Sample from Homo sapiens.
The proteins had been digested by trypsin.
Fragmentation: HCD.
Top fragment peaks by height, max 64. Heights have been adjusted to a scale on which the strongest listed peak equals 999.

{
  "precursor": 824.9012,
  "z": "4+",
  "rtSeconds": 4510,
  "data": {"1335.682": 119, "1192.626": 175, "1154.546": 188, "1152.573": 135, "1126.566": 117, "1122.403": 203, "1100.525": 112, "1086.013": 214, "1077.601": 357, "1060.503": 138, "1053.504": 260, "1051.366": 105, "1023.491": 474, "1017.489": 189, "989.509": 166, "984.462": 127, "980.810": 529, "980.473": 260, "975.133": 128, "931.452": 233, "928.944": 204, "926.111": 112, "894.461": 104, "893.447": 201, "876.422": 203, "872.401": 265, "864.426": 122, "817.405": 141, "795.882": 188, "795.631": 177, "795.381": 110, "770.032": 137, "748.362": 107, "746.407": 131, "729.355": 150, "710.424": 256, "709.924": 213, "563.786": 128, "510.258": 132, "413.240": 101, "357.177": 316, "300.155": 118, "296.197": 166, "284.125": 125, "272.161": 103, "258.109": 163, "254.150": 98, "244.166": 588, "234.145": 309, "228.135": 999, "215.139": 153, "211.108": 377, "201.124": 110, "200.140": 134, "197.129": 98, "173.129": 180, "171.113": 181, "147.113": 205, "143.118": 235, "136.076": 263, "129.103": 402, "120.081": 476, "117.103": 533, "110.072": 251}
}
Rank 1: VQEFNSGLLHWQLGGGDTTEHIQTHFESK with an M+1 precursor (90%)
Mods: none | Matched intensity: 57% | From protein: AT-rich interactive domain-containing protein 1B (ARID1B, Q8NFD5) | Residues: 1879-1907 | Measured neutral mass: 3295.576 Da (M+1 peak) | Residues whose order the peaks leave open: V1-Q2, G7-L9, W11-Q12, G14-D17, T18-E20, T24-H25, F26-E27
Peak identities:
- 110.072: immonium H
- 120.081: immonium F
- 129.103: y1-H2O
- 143.118: internal-GL-CO
- 147.113: y1
- 171.113: internal-GL
- 200.140: a2
- 211.108: b2-NH3
- 228.135: b2
- 234.145: y2
- 258.109: internal-QE
- 357.177: b3
- 510.258: y4
- 563.786: y9++
- 729.355: y12++
- 748.362: y6
- 770.032: y20+++
- 864.426: y23+++
- 872.401: y16++
- 876.422: y7
- 893.447: y24+++
- 928.944: y17++
- 931.452: y25+++
- 980.473: y26+++
- 980.810: y26+++ M+1
- 984.462: y18-NH3++
- 989.509: y8
- 1023.491: y27+++
- 1086.013: y19++
- 1126.566: y9
- 1154.546: y20++